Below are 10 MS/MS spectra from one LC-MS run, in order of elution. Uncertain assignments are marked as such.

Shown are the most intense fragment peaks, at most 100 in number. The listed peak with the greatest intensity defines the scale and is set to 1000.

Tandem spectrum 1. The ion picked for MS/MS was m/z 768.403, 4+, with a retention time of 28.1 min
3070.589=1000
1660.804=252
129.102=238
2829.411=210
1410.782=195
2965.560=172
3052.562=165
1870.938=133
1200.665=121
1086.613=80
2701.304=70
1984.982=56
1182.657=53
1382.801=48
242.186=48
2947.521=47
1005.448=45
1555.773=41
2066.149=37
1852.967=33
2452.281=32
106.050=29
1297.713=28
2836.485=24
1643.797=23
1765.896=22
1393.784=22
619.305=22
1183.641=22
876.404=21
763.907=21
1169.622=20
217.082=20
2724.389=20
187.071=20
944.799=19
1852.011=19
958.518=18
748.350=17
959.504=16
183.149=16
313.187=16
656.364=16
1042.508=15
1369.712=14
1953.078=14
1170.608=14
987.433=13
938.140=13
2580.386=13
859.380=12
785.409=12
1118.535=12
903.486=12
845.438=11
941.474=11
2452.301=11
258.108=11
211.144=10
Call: none found
Precursor neutral mass: 3069.583 Da

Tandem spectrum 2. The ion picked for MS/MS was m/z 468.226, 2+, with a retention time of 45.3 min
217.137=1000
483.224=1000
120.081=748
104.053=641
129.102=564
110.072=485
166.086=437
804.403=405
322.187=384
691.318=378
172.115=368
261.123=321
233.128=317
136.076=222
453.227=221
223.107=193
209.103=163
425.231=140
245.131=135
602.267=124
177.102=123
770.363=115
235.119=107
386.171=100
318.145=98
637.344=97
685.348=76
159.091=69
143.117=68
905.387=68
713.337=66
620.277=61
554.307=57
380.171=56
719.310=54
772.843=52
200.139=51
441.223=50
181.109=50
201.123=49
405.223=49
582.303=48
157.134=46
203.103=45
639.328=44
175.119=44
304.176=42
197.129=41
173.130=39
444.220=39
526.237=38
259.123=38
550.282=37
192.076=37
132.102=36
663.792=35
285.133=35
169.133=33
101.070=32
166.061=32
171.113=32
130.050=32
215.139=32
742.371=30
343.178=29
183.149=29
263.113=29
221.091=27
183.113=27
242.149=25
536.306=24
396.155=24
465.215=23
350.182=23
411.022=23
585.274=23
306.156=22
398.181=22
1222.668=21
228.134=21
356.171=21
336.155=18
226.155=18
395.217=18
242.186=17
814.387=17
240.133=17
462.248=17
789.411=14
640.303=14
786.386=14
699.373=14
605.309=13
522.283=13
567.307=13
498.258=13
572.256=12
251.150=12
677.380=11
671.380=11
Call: MLAHPYGF, probability 98%
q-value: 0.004
Precursor neutral mass: 934.437 Da
Order taken from the database: none
Peak identities: 104.053 immonium M | 110.072 immonium H | 120.081 immonium F | 136.076 immonium Y | 166.086 y1 | 181.109 int. AH-CO | 209.103 int. AH | 217.137 a2 | 221.091 int. YG | 223.107 y2 | 233.128 int. PY-CO | 235.119 int. HP | 245.131 b2 | 261.123 int. PY | 306.156 int. AHP | 318.145 int. PYG | 322.187 int. LAH | 386.171 y3 | 398.181 int. HPY | 425.231 a4 | 453.227 b4 | 465.215 y4-H2O | 483.224 y4 | 522.283 a5 | 550.282 b5 | 620.277 y5 | 685.348 a6 | 691.318 y6 | 713.337 b6 | 742.371 a7 | 770.363 b7 | 804.403 y7

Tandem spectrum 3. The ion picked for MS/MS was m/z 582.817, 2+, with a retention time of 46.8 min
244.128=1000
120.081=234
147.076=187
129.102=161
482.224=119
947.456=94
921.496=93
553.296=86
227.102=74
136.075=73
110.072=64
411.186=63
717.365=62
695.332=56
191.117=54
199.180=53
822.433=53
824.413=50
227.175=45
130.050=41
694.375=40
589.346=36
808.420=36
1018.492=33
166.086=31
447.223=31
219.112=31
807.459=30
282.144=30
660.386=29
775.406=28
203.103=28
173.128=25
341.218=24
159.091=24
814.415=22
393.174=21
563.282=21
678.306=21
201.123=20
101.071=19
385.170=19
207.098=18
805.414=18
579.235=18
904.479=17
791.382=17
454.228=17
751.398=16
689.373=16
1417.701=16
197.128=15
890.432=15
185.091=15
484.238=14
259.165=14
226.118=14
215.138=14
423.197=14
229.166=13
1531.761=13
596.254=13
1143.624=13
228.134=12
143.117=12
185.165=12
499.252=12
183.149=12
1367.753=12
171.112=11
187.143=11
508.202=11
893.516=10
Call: ILNPPSEAVPQ, probability 95%
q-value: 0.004
Precursor neutral mass: 1163.619 Da
Order taken from the database: P4-E7
Peak identities: 101.071 immonium Q | 130.050 y1-NH3 | 143.117 int. AV-CO | 147.076 y1 | 171.112 int. AV | 185.091 int. PS | 197.128 int. VP | 199.180 a2 | 226.118 y2-H2O | 227.102 y2-NH3 | 227.175 b2 | 228.134 int. LN | 244.128 y2 | 282.144 int. PPS | 341.218 b3 | 385.170 int. PSEA | 411.186 int. PPSE | 482.224 int. PPSEA | 484.238 int. PSEAV | 751.398 b7 | 805.414 b8-NH3 | 822.433 b8 | 824.413 y8 | 904.479 b9-NH3 | 921.496 b9

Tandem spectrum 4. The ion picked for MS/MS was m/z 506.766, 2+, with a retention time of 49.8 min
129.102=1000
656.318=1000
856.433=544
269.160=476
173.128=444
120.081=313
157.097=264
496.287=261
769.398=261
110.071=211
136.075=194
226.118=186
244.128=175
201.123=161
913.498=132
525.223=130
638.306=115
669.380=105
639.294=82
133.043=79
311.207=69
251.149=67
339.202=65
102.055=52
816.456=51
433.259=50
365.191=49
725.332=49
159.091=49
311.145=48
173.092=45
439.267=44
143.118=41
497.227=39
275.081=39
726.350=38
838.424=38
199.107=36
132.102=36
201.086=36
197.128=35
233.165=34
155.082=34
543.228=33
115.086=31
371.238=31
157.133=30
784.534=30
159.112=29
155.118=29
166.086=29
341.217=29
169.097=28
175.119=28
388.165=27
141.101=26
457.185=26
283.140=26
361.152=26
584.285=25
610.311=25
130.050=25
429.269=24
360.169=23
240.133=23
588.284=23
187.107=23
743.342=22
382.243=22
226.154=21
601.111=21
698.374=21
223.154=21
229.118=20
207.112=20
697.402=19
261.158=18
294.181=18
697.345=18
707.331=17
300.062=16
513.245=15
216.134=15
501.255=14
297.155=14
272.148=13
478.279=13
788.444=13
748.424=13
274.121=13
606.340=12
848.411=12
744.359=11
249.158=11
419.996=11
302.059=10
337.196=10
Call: GVSIC(cam)GGIHL, probability 99%
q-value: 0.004
Precursor neutral mass: 1011.517 Da
Order taken from the database: G1-V2
Peak identities: 110.071 immonium H | 129.102 a2 | 132.102 y1 | 133.043 immonium C(cam) | 157.097 b2 | 159.112 int. VS-CO | 169.097 int. VS-H2O | 173.128 int. SI-CO | 187.107 int. VS | 201.123 int. SI | 216.134 a3 | 226.118 b3-H2O | 244.128 b3 | 251.149 y2-H2O | 269.160 y2 | 274.121 int. IC(cam) | 275.081 int. C(cam)GG | 339.202 b4-H2O | 361.152 int. SIC(cam) | 365.191 int. GGIH | 382.243 y3 | 388.165 int. IC(cam)GG | 439.267 y4 | 496.287 y5 | 656.318 y6 | 769.398 y7 | 838.424 y8-H2O | 856.433 y8

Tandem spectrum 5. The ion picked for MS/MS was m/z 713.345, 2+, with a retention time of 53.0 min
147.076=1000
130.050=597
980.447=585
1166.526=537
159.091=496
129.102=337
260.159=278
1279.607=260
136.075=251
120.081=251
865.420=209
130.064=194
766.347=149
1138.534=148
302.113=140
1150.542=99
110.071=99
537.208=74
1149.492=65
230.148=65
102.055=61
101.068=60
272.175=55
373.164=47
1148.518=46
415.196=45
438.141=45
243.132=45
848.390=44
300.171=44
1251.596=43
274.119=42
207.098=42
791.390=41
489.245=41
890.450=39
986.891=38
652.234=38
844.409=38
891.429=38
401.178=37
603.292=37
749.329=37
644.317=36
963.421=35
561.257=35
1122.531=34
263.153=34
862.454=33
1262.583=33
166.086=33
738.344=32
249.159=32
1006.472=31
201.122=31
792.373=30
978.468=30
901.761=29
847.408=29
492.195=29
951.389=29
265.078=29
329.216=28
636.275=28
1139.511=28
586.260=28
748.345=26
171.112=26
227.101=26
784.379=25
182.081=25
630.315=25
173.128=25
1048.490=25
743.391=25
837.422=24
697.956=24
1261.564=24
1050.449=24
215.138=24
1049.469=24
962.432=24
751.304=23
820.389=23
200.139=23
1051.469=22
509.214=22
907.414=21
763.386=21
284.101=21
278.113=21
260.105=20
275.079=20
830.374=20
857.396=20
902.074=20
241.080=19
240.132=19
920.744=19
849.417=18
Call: TKVC(cam)NYVDWIQ, probability 99%
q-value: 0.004
Precursor neutral mass: 1424.675 Da
Order taken from the database: T1-K2
Peak identities: 130.050 y1-NH3 | 136.075 immonium Y | 147.076 y1 | 159.091 immonium W | 230.148 b2 | 243.132 y2-NH3 | 260.105 int. VC(cam) | 260.159 y2 | 272.175 int. WI-CO | 274.119 int. DW-CO | 275.079 int. C(cam)N | 278.113 int. NY | 300.171 int. WI | 302.113 int. DW | 329.216 b3 | 401.178 int. VDW | 415.196 int. DWI | 438.141 int. C(cam)NY | 489.245 b4 | 537.208 int. VC(cam)NY | 561.257 y4 | 586.260 b5-NH3 | 603.292 b5 | 748.345 b6-H2O | 749.329 b6-NH3 | 766.347 b6 | 837.422 a7 | 847.408 b7-H2O | 848.390 b7-NH3 | 865.420 b7 | 962.432 b8-H2O | 963.421 b8-NH3 | 980.447 b8 | 1138.534 a9 | 1148.518 b9-H2O | 1149.492 b9-NH3 | 1166.526 b9 | 1262.583 b10-NH3 | 1279.607 b10

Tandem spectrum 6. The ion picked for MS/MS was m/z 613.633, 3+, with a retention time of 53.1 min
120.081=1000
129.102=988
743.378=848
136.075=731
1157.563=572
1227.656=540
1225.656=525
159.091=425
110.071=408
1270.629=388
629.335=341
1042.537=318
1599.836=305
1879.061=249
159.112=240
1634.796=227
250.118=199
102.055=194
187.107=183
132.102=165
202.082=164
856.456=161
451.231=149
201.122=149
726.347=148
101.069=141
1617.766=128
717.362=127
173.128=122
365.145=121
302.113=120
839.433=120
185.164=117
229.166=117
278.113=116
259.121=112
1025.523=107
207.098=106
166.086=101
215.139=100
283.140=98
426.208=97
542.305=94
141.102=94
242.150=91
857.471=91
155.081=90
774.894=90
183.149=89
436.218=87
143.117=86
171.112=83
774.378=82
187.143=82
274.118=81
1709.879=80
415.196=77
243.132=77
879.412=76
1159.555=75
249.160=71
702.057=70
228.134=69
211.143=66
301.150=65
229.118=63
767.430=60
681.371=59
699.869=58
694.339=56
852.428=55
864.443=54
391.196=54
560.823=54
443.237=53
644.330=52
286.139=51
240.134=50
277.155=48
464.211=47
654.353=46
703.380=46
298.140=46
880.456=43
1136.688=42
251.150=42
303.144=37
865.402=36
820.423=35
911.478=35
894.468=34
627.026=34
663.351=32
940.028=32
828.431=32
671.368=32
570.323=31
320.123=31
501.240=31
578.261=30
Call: unknown
Precursor neutral mass: 1837.877 Da

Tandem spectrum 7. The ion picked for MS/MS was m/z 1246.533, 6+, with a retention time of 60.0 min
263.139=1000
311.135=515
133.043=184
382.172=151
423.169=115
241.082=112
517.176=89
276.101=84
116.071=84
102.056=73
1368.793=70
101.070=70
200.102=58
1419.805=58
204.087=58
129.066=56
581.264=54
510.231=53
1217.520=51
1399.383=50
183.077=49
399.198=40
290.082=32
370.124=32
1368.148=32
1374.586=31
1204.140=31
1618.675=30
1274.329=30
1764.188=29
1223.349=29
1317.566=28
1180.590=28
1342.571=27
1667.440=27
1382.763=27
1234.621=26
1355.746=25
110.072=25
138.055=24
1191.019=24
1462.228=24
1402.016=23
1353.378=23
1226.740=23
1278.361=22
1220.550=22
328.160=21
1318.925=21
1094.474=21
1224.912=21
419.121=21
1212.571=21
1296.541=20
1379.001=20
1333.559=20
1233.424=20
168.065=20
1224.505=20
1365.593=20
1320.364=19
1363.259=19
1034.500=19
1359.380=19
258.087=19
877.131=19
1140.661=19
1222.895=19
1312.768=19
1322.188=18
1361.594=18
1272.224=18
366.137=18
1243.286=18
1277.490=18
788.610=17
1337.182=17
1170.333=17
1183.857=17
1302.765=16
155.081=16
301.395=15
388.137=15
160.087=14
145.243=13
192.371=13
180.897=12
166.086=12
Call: not identified
Precursor neutral mass: 7473.154 Da

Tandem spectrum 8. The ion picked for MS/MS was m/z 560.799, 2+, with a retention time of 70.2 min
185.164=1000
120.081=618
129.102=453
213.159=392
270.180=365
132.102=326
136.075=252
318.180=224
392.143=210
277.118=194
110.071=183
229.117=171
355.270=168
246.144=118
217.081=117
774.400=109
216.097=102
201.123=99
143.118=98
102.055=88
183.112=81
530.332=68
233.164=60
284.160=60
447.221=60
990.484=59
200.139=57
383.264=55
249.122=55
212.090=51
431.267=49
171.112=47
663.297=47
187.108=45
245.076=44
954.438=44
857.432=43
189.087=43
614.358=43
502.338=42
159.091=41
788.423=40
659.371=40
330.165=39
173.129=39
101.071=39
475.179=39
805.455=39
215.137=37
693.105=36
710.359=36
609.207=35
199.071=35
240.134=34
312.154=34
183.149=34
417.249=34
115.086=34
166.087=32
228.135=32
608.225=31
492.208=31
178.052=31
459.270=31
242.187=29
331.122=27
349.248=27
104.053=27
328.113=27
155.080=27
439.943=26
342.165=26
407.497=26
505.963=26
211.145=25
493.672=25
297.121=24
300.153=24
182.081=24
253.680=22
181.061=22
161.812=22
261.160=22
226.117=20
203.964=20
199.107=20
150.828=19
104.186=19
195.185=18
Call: LVGLFEDTNL, probability 99%
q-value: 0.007
Precursor neutral mass: 1119.583 Da
Order taken from the database: L1-V2
Peak identities: 102.055 immonium E | 120.081 immonium F | 132.102 y1 | 143.118 int. GL-CO | 171.112 int. GL | 185.164 a2 | 189.087 int. DT-CO | 199.071 int. DT-H2O | 213.159 b2 | 216.097 int. TN | 217.081 int. DT | 228.135 y2-H2O | 229.117 y2-NH3 | 233.164 int. LF-CO | 242.187 a3 | 245.076 int. ED | 246.144 y2 | 249.122 int. FE-CO | 261.160 int. LF | 270.180 b3 | 277.118 int. FE | 318.180 int. GLF | 330.165 y3-NH3 | 331.122 int. DTN | 355.270 a4 | 383.264 b4 | 392.143 int. FED | 417.249 int. VGLF | 447.221 int. GLFE | 502.338 a5 | 530.332 b5 | 659.371 b6 | 774.400 b7 | 857.432 b8-H2O | 990.484 y9-NH3

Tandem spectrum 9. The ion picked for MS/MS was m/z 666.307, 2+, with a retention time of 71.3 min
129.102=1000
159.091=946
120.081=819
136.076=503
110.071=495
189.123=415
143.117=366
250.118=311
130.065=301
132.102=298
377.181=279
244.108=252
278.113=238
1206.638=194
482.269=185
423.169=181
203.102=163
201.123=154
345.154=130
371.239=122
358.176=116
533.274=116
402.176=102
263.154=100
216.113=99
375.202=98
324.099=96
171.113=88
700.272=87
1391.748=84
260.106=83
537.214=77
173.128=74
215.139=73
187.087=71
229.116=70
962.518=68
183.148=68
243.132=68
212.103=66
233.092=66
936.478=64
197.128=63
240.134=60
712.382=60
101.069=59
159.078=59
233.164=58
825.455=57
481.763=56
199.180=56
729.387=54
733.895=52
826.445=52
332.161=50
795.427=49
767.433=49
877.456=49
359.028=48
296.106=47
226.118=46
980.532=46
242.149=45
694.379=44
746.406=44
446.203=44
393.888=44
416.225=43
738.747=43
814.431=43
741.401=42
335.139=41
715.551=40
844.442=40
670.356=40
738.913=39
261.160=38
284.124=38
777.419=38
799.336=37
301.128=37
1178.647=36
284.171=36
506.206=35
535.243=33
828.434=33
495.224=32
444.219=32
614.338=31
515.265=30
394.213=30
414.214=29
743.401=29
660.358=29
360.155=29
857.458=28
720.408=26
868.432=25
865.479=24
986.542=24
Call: NYVC(cam)YVTGWGL, probability 99%
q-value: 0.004
Precursor neutral mass: 1330.599 Da
Order taken from the database: N1-Y2, T7-G8
Peak identities: 132.102 y1 | 136.076 immonium Y | 159.091 immonium W | 171.113 y2-H2O | 189.123 y2 | 250.118 a2 | 260.106 b2-H2O | 278.113 b2 | 301.128 int. GWG | 345.154 int. TGW | 360.155 b3-NH3 | 375.202 y3 | 377.181 b3 | 402.176 int. TGWG | 414.214 y4-H2O | 423.169 int. YVC(cam) | 515.265 y5-H2O | 533.274 y5 | 537.214 b4 | 700.272 b5 | 799.336 b6

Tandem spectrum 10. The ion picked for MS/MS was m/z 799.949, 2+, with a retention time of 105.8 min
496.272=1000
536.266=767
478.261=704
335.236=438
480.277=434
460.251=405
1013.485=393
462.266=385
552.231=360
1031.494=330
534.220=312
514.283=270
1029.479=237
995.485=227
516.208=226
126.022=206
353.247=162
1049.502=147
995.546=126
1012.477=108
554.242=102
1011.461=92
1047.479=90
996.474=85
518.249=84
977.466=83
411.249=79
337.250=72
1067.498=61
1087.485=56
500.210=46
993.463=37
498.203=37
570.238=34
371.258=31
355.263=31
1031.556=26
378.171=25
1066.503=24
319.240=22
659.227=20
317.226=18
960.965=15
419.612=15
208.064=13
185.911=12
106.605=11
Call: no reliable match
Precursor neutral mass: 1597.883 Da

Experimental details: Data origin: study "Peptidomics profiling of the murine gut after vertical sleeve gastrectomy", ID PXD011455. The sample was sourced from Mus musculus. Prep note: protease digestion skipped. These spectra were measured on Q Exactive.